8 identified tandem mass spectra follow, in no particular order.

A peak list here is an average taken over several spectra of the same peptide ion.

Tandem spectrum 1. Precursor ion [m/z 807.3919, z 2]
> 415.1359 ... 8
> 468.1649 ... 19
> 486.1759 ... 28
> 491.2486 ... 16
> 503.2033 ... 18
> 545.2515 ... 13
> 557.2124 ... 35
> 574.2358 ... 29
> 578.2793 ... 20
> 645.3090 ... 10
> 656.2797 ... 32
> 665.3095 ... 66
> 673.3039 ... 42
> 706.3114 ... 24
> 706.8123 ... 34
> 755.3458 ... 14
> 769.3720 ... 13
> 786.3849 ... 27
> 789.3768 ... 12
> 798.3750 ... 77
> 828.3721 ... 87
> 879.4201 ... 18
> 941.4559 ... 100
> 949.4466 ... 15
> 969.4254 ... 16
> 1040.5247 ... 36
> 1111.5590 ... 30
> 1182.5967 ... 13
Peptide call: QSDTAAVLYSSGTTGR
ID confidence: 99%
Chemical formula: C66H108N20O27 | Stretches of unproven order: Q1-T4, G12-R16
Ions assigned: {"415.14": "b(4)-NH3", "486.18": "b(5)-NH3", "491.25": "y(5)", "503.20": "b(5)", "557.21": "b(6)-NH3", "574.24": "b(6)", "578.28": "y(6)", "645.31": "a(7)", "656.28": "b(7)-NH3", "665.31": "y(7)", "673.30": "b(7)", "786.38": "b(8)", "798.38": "p-H2O^2", "828.37": "y(8)", "941.46": "y(9)", "949.45": "b(9)", "1040.52": "y(10)", "1111.56": "y(11)", "1182.60": "y(12)"}

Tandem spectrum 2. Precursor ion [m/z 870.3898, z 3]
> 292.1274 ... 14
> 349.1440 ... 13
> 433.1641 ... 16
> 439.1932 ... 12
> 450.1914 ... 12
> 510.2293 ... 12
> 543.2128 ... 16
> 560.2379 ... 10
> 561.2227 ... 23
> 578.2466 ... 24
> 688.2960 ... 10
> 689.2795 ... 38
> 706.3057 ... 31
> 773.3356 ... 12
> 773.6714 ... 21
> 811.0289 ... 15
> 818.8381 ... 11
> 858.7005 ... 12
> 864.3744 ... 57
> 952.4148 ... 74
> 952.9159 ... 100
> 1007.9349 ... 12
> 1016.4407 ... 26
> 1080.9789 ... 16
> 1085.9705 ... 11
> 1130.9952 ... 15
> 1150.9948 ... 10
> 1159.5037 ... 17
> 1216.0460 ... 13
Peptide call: QGYTQQPGLYC(+57.02)SDEHVHVAFIC(+57.02)
ID confidence: 90%
Chemical formula: C114H165N31O36S2 | Stretches of unproven order: Q1-Y3, P7-L9, Y10-V18
Ions assigned: {"292.13": "y(2)", "349.14": "b(3)", "433.16": "b(4)-NH3", "439.19": "y(3)", "450.19": "b(4)", "510.23": "y(4)", "560.24": "b(5)-H2O", "561.22": "b(5)-NH3", "578.25": "b(5)", "688.30": "b(6)-H2O", "689.28": "b(6)-NH3", "706.31": "b(6)", "818.84": "y(13)^2", "864.37": "p-H2O^3", "952.41": "y(16)^2", "952.92": "y(16)^2+i", "1007.93": "y(17)-NH3^2", "1016.44": "y(17)^2", "1085.97": "b(19)^2", "1131.00": "y(19)^2", "1150.99": "b(20)-NH3^2", "1159.50": "b(20)^2", "1216.05": "b(21)^2"}

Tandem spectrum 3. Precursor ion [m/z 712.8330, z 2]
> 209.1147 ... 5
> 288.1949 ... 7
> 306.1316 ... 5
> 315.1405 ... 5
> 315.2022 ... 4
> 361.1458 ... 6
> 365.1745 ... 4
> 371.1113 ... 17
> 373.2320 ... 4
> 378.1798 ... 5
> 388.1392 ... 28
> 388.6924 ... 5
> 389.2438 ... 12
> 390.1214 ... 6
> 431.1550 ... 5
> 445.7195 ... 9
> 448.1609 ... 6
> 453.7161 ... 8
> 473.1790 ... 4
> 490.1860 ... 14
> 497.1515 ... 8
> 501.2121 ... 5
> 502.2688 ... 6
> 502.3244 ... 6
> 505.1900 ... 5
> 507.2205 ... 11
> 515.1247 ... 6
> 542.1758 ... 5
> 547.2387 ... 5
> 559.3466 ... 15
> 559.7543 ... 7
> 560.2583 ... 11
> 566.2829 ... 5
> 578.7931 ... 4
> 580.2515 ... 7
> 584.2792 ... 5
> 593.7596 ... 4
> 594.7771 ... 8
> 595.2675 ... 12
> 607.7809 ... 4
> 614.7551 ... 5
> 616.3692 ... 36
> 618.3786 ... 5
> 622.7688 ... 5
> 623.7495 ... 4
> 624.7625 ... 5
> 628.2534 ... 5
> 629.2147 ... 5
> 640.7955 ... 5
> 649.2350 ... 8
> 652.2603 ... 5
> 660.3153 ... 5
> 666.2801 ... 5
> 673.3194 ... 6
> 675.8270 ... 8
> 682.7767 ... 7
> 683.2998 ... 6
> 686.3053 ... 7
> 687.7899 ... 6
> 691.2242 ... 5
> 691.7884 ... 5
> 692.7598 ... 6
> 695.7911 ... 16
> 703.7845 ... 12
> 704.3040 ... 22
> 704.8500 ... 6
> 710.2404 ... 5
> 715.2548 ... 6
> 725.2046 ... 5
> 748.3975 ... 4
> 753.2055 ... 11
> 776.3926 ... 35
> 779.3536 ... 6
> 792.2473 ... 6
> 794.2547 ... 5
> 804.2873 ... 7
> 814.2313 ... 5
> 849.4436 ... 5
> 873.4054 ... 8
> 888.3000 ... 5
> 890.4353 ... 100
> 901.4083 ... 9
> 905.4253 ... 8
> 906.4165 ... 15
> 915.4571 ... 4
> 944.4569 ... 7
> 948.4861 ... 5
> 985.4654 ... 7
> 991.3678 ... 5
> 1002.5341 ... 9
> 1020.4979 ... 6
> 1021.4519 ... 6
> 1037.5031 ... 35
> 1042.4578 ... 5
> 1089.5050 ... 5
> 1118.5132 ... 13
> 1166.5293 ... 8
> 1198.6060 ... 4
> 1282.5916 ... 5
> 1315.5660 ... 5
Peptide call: SGNEFNC(+57.02)GGLTIR
ID confidence: 99%
Chemical formula: C58H93N19O21S | Stretches of unproven order: S1-G2, I12-R13
Ions assigned: {"288.19": "y(2)", "371.11": "b(4)-NH3", "388.14": "b(4)", "389.24": "y(3)", "445.72": "y(8)^2", "502.32": "y(4)", "505.19": "NEFN internal", "559.35": "y(5)", "616.37": "y(6)", "640.80": "y(11)^2", "649.24": "b(6)", "704.30": "p-NH3^2", "776.39": "y(7)", "792.25": "b(7)-NH3", "873.41": "y(8)-NH3", "890.44": "y(8)", "1037.50": "y(9)", "1166.53": "y(10)"}

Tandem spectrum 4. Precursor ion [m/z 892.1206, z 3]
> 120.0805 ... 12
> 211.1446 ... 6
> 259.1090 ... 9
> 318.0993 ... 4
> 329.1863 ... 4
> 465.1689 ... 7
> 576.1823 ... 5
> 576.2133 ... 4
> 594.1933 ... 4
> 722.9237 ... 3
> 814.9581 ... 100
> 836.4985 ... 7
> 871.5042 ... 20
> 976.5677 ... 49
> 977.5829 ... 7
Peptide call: (+42.01)-SFSDDEPIIPSPNSGPRPTPIVPGR
ID confidence: 90%
Chemical formula: C118H184N32O39 | Stretches of unproven order: S1-D5, P7-I8, P10-S11, P12-R17, P18-V22, P23-R25
Ions assigned: {"120.08": "imm. F", "211.14": "PI internal", "259.11": "b(2)-H2O", "318.10": "SDD internal", "329.19": "y(3)", "465.17": "FSDD internal", "576.18": "b(5)-H2O", "594.19": "b(5)", "722.92": "y(14)^2", "814.96": "y(16)^2", "836.50": "y(8)", "871.50": "y(17)^2", "976.57": "y(19)^2"}

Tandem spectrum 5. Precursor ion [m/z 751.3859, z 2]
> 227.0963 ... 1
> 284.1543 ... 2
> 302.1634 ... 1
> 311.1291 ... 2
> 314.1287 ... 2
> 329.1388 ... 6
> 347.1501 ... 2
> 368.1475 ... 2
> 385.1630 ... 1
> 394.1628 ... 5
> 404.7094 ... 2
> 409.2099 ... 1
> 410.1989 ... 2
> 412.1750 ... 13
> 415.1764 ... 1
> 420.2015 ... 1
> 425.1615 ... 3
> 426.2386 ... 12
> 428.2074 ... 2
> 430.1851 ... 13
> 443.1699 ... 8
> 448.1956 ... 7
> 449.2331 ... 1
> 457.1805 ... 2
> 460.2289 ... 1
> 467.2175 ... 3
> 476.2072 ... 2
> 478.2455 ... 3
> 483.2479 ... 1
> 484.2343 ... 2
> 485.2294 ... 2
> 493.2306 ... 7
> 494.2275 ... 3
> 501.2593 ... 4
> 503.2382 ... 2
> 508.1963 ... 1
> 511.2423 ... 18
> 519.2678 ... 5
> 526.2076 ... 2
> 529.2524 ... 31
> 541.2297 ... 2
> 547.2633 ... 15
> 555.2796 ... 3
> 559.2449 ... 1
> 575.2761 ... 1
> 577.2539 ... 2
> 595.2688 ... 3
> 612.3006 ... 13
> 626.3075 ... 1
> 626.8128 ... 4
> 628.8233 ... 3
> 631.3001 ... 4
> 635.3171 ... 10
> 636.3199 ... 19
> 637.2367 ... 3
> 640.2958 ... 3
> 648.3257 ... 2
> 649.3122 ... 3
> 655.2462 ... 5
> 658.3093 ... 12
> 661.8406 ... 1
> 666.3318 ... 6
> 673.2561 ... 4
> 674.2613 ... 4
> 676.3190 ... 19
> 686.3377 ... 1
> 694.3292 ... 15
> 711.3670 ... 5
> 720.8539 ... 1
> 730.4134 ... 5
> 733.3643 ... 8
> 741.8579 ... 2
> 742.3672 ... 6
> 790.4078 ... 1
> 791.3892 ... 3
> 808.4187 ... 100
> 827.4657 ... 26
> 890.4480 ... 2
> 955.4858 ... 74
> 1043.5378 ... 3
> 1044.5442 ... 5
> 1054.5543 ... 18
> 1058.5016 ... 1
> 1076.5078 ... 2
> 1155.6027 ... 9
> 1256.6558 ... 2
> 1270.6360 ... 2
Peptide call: SGTTTVFPVGEPGPR
ID confidence: 99%
Chemical formula: C66H104N18O22 | Stretches of unproven order: S1-T3, P12-R15
Ions assigned: {"227.10": "EP internal", "284.15": "TTV-H2O internal", "302.16": "TTV internal", "329.14": "b(4)-H2O", "347.15": "b(4)", "404.71": "y(8)^2", "409.21": "y(4)-NH3", "420.20": "a(5)", "426.24": "y(4)", "430.19": "b(5)-H2O", "448.20": "b(5)", "449.23": "TTVF internal", "478.25": "y(9)^2", "519.27": "y(10)-NH3^2", "529.25": "b(6)-H2O", "547.26": "b(6)", "555.28": "y(5)", "595.27": "y(6)-NH3", "612.30": "y(6)", "628.82": "y(12)^2", "666.33": "a(7)", "676.32": "b(7)-H2O", "694.33": "b(7)", "711.37": "y(7)", "742.37": "p-H2O^2", "790.41": "y(8)-H2O", "808.42": "y(8)", "890.45": "b(9)", "955.49": "y(9)", "1054.55": "y(10)", "1058.50": "b(11)-H2O", "1076.51": "b(11)", "1155.60": "y(11)"}

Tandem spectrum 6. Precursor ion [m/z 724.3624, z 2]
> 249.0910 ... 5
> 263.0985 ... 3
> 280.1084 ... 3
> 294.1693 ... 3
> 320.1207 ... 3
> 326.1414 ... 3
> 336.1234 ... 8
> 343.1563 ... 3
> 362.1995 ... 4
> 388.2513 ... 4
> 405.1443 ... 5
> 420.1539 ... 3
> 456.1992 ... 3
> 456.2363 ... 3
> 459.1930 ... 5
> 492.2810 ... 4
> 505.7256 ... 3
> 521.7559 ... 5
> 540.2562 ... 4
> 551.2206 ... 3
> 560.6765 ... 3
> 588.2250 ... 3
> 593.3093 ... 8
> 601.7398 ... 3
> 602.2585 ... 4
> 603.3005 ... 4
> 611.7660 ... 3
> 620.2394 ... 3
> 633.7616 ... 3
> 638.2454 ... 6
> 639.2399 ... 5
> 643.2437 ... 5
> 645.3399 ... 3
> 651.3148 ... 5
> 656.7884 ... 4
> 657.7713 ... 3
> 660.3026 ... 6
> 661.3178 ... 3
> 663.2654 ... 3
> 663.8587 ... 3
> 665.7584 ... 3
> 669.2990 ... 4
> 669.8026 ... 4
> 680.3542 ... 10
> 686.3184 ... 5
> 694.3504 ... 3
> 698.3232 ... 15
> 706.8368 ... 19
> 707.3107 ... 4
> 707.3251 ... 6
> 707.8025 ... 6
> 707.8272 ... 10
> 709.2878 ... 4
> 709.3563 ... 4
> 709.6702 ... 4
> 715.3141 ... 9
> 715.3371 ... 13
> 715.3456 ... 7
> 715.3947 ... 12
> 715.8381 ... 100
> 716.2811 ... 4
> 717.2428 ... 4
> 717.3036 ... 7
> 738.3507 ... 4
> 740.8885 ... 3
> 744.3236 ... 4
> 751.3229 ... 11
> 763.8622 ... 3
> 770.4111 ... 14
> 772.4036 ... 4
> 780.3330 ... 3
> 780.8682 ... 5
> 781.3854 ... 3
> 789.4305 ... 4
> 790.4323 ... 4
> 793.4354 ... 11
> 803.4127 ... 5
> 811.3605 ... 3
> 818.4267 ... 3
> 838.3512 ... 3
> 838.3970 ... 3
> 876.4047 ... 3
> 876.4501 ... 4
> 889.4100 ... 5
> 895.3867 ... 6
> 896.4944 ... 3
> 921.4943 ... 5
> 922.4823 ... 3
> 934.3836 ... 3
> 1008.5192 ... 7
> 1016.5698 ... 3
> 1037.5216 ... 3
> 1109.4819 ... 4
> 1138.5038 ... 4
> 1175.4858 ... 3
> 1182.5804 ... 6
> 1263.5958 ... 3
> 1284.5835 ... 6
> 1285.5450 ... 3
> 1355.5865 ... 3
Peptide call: QHSSSQLSGLEFK
ID confidence: 99%
Chemical formula: C62H98N18O22 | Stretches of unproven order: Q1-H2, G9-E11
Ions assigned: {"249.09": "b(2)-NH3", "294.17": "y(2)", "336.12": "b(3)-NH3", "593.31": "y(5)", "638.25": "b(6)-NH3", "651.31": "b(12)^2", "680.35": "y(6)", "715.35": "p-H2O^2", "715.84": "p-NH3^2", "751.32": "b(7)-NH3", "793.44": "y(7)", "838.35": "b(8)-NH3", "895.39": "b(9)-NH3", "921.49": "y(8)", "922.48": "y(8)+i", "1008.52": "y(9)", "1182.58": "y(11)", "1284.58": "b(12)-NH3"}

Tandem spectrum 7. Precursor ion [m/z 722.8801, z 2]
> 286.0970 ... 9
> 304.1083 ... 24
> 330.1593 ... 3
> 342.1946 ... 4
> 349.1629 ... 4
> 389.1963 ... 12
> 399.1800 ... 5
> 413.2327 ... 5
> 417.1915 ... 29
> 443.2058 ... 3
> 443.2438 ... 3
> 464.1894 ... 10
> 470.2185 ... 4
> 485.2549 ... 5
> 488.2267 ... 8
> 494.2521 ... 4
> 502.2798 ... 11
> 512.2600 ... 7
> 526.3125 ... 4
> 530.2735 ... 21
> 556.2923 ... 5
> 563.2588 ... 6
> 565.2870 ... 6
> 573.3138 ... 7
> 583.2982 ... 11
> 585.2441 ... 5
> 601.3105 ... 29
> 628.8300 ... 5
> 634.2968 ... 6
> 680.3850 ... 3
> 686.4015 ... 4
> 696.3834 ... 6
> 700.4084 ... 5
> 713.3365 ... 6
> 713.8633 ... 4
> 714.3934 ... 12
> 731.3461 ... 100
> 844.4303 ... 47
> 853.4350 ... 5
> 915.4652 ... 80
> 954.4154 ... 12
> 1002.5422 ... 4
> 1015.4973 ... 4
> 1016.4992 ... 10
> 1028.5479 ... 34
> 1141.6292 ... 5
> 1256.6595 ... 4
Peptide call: STDLLALPAVDSDK
ID confidence: 99%
Chemical formula: C62H105N15O24 | Stretches of unproven order: S1-T2, S12-K14
Ions assigned: {"286.10": "b(3)-H2O", "304.11": "b(3)", "330.16": "TDL internal", "342.19": "DLL internal", "349.16": "y(3)", "389.20": "a(4)", "399.18": "b(4)-H2O", "413.23": "DLLA internal", "417.19": "b(4)", "443.24": "TDLL internal", "464.19": "y(4)", "470.22": "PAVDS internal", "502.28": "a(5)", "512.26": "b(5)-H2O", "530.27": "b(5)", "563.26": "y(5)", "573.31": "a(6)", "583.30": "b(6)-H2O", "585.24": "PAVDSD internal", "601.31": "b(6)", "628.83": "y(12)^2", "634.30": "y(6)", "686.40": "a(7)", "696.38": "b(7)-H2O", "713.34": "y(7)-H2O", "713.86": "p-H2O^2", "714.39": "b(7)", "731.35": "y(7)", "844.43": "y(8)", "915.47": "y(9)", "1028.55": "y(10)", "1141.63": "y(11)", "1256.66": "y(12)"}

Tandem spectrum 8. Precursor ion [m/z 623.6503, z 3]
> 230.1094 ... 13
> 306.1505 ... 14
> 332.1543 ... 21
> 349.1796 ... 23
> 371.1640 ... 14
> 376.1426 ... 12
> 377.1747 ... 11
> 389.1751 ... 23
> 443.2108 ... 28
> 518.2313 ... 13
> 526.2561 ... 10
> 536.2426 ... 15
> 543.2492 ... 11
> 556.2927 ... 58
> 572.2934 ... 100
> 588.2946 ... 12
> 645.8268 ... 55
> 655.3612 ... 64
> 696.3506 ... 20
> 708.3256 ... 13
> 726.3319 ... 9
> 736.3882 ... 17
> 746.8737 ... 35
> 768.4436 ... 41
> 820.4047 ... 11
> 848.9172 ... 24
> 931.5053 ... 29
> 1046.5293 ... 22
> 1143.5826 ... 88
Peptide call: TAGFTTFPDYLVLHMR
ID confidence: 99%
Chemical formula: C87H129N21O23S | Stretches of unproven order: T1-A2, M15-R16
Ions assigned: {"230.11": "b(3)", "306.15": "y(2)", "349.18": "a(4)", "376.14": "PDY internal", "377.17": "b(4)", "443.21": "y(3)", "556.29": "y(4)", "572.29": "y(9)^2", "588.29": "PDYLV internal", "645.83": "y(10)^2", "655.36": "y(5)", "696.35": "y(11)^2", "708.33": "b(7)-H2O", "726.33": "b(7)", "746.87": "y(12)^2", "768.44": "y(6)", "820.40": "y(13)^2", "848.92": "y(14)^2", "931.51": "y(7)", "1046.53": "y(8)", "1143.58": "y(9)"}

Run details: This sample is of Zea mays origin. Tandem mass spectra were obtained by CID.